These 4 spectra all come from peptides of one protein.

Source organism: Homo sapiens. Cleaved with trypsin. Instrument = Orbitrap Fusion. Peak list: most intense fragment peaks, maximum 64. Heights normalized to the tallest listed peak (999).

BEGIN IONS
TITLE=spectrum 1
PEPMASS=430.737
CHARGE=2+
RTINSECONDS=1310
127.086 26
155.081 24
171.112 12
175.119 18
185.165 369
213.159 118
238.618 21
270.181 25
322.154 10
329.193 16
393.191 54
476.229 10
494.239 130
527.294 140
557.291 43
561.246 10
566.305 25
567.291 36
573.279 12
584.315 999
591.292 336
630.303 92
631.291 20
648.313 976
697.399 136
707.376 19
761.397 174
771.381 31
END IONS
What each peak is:
175.119  y(1) +R
322.154  y(2) +M[+15.9949]
393.191  y(3) +A
494.239  y(4) +T
591.292  y(5) +P
648.313  y(6) +G
761.397  y(7) +L
213.159  b(2) +VL
270.181  b(3) +G
329.193  y(3)-64
476.229  y(4)-18
238.618  y(4)-18^2+
527.294  y(5)-64
573.279  y(5)-18
584.315  y(6)-64
630.303  y(6)-18
631.291  y(6)-17
697.399  y(7)-64
185.165  a(2)
127.086  int. GP-28
155.081  int. GP
171.112  int. LG
Putative IDs:
- VLGPTAM[+15.9949]R, 0.99

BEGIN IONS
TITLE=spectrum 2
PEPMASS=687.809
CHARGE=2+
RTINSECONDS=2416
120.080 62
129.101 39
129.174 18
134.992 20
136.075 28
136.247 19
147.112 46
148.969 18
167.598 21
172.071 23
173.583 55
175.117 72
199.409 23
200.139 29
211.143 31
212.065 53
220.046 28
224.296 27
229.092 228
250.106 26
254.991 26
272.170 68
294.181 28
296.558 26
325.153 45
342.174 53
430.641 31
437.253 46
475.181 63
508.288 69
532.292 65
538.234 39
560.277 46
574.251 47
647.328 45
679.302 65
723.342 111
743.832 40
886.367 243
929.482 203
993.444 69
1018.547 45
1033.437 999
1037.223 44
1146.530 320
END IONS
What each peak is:
175.117  y(1) +R
272.170  y(2) +P
723.342  y(6)
886.367  y(7) +M[+31.9898]
1033.437  y(8) +F
1146.530  y(9) +I
229.092  b(2) +NN
342.174  b(3) +I
212.065  b(2)-17
325.153  b(3)-17
679.302  precursor-17^2+
120.080  Imm-F
136.075  Imm-Y
Putative IDs:
- NNIFM[+31.9898]SNSYPR, 0.90

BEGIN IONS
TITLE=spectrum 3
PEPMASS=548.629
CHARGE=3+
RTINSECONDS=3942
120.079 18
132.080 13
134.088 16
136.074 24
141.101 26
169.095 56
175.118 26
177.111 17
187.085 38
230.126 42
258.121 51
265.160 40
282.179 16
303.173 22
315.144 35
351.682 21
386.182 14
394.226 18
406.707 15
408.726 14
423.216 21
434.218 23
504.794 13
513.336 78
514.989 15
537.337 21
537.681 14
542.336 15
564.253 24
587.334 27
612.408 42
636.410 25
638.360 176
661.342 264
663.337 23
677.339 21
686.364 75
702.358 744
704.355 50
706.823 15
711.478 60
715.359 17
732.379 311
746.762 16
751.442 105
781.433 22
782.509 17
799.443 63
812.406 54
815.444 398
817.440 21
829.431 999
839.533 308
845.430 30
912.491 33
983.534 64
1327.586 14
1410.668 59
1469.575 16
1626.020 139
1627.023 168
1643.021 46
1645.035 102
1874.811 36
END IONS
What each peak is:
175.118  y(1) +R
303.173  y(2) +Q
434.218  y(3) +M
661.342  y(5) +LN
732.379  y(6) +A
829.431  y(7) +P
587.334  b(5)
702.358  b(6) +D
351.682  b(6)^2+
815.444  b(7) +L
912.491  b(8) +P
983.534  b(9) +A
715.359  y(6)-17
812.406  y(7)-17
406.707  y(7)-17^2+
638.360  b(6)-64
751.442  b(7)-64
141.101  int. PA-28
169.095  int. PA
282.179  int. LPA
Putative IDs:
- M[+15.9949]RIGLDLPALNMQR, 0.99

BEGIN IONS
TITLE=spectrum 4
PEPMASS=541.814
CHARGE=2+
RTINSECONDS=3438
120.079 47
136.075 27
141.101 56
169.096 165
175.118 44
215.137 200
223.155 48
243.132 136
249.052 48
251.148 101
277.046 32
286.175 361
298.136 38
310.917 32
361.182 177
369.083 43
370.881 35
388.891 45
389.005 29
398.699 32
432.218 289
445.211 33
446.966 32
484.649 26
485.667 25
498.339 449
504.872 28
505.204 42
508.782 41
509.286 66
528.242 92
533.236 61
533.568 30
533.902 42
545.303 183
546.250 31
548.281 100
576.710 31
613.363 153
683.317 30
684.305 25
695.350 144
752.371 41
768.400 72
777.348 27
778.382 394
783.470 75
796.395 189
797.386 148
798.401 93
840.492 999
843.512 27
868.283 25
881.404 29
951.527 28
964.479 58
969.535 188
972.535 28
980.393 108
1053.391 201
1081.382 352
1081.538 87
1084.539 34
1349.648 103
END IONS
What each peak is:
175.118  y(1) +R
498.339  y(4) +PIL
613.363  y(5) +D
783.470  y(7) +GI
840.492  y(8) +G
969.535  y(9) +E
243.132  b(2) +LE
951.527  y(9)-18
215.137  a(2)
Putative IDs:
- LEGGIDPILR, 0.99

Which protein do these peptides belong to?
Myeloperoxidase (MPO, P05164).

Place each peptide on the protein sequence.
VLGPTAMR (466-473), LEGGIDPILR (539-548), MRIGLDLPALNMQR (577-590), NNIFMSNSYPR (715-725).

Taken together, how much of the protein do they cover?
They cover 6% of the protein, 43 of its 745 residues.